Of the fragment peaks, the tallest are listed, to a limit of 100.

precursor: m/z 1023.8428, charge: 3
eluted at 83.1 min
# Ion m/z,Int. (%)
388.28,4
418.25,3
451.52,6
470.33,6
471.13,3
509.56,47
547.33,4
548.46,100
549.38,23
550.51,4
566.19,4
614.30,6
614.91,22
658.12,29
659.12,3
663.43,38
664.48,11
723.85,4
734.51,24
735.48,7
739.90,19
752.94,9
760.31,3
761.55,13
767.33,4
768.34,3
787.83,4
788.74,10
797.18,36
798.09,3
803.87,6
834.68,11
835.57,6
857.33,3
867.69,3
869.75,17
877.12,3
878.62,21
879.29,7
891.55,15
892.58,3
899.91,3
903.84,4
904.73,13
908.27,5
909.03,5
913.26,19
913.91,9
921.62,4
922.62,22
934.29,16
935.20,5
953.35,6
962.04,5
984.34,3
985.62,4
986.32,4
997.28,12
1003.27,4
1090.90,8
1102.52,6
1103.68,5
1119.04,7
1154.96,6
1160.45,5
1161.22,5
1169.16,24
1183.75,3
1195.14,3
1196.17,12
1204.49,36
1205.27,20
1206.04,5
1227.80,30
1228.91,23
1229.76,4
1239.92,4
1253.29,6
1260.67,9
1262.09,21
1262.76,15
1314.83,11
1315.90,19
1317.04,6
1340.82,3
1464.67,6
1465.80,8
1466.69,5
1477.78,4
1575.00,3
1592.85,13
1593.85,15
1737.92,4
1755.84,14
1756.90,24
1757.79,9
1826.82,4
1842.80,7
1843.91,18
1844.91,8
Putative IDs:
1. (+304.21)-LDGDEGPNTGGM(+15.99)GAYSPLPWADPK(+304.21): high
Modifications: a TMTpro tag on the N-terminus, oxidation on M12 and a TMTpro tag on K24 | Molecular formula: C123[13C]14H207N29[15N]4O44S | Calculated monoisotopic mass: 3068.5046 Da | Precursor error: +0.6 ppm | Share of listed intensity explained: 55% | Cleavages seen: 17 of 23 | Source protein: Phosphoribosylamine--glycine ligase (purD, A0A5P2CMX3) | Protein positions: 207-230 | Organism: Streptomyces venezuelae | Neutral mass: 3068.507 Da | Order not shown by the fragments: D2-E5, P7-N8, P17-L18, P19-W20
Assignments:
mz,ion
418.25,b1
451.52,y1
509.56,y6 2+
548.46,y2
549.38,y2 13C
658.12,y9 2+
663.43,y3
664.48,y3 13C
734.51,y4
735.48,y4 13C
761.55,b13 2+
797.18,b14 2+
834.68,b5
835.57,b5 13C
869.75,b15-H2O 2+
877.12,y13 2+
878.62,b15 2+
891.55,b6
892.58,b6 13C
913.26,b16-H2O 2+
934.29,y15 2+
1102.52,b8
1204.49,b21 2+
1227.80,y8
1228.91,y8 13C
1260.67,b10
1314.83,y9
1464.67,b12
1477.78,y10
1592.85,b14
1593.85,b14 13C
1737.92,b15-H2O
1755.84,b15
1842.80,b16

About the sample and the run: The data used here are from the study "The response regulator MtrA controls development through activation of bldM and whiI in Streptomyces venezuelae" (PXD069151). Sample origin: Streptomyces venezuelae. The study asks how the response regulator MtrA controls development in Streptomyces venezuelae, whose deletion mutant is bald on R2YE but sporulates on MYM agar. Wild-type and mtrA deletion strains were grown on MYM or R2YE (without glucose) agar and compared by TMT-multiplexed proteomics. Sample details: strain: NRRL B-65442; material: mycelium from agar colonies; time: 5 days; mixed channels: wild type and mtrA deletion, each on MYM agar and R2YE agar; genome: NZ_CP018074.1. Peptides were produced with trypsin as the protease. The instrument was Orbitrap Eclipse, and the fragmentation method was CID. Low-resolution MS/MS; allow 0.5 m/z on fragment masses.